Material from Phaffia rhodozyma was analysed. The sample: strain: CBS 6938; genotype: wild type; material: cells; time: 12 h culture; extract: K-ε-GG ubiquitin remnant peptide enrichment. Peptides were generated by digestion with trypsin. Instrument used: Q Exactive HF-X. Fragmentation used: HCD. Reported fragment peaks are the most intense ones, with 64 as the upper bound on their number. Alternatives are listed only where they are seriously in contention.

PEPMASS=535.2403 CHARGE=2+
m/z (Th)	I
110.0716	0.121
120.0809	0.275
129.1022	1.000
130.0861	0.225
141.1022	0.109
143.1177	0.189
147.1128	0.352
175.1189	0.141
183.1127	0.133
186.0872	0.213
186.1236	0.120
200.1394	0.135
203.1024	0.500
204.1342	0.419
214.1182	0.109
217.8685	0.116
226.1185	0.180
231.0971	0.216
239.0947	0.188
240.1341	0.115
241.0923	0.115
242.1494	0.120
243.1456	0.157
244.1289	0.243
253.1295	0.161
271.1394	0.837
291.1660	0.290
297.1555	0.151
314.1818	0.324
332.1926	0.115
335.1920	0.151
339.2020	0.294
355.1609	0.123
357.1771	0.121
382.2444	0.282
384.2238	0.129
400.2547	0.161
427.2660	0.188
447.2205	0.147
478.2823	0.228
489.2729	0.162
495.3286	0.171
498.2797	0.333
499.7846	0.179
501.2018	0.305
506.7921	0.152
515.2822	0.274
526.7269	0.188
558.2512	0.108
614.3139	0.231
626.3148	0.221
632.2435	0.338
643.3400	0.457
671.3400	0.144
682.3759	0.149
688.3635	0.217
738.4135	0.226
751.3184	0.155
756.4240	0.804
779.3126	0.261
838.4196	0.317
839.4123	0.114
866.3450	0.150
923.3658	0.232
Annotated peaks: y1 +K at 147.1128, y2 +G at 204.1342, y3 +S at 291.1660, b4 at 501.2018, b5 +M at 632.2435, b6 +F at 779.3126, b7 +S at 866.3450, b8 +G at 923.3658, y1-H2O at 129.1022, y1-NH3 at 130.0861, y2-H2O at 186.1236, a6 at 751.3184, p-NH3^2 at 526.7269, imm(F) at 120.0809
Peptide call: NRDDMFSGK [99%]
PTMs: none; Chemical formula: C43H68N14O16S; Calculated monoisotopic mass: 1068.4658 Da; Error: +0.2 ppm; Share of listed intensity explained: 29%; Bonds covered: 5 of 8; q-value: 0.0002; Protein: Glucose-6-phosphate isomerase (A0A0F7SSV6); Protein positions: 86-94; Order not fixed by the main ion series: N1-D4